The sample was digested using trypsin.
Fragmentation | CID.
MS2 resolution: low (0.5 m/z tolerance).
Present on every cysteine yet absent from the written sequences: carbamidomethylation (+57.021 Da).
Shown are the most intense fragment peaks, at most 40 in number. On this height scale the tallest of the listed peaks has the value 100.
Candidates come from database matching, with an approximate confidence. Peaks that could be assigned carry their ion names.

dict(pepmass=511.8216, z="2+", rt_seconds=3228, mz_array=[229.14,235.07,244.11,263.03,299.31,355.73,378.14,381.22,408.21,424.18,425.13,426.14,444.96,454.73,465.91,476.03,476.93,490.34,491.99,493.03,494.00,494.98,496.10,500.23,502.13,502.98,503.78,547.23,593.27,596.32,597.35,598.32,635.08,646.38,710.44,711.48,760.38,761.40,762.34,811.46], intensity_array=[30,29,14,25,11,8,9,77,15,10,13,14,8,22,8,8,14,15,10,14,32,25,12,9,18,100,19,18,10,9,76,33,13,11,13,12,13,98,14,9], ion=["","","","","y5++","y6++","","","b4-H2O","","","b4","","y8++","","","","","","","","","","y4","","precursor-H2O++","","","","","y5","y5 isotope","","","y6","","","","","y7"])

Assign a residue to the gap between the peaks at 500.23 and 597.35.
The residue matching the gap of 97.12 is proline (P), residue mass 97.05.

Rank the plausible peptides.
NPTLPVLIR
Confidence: confident, 99%

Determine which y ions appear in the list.
y4, y5, y6, y7 and y8.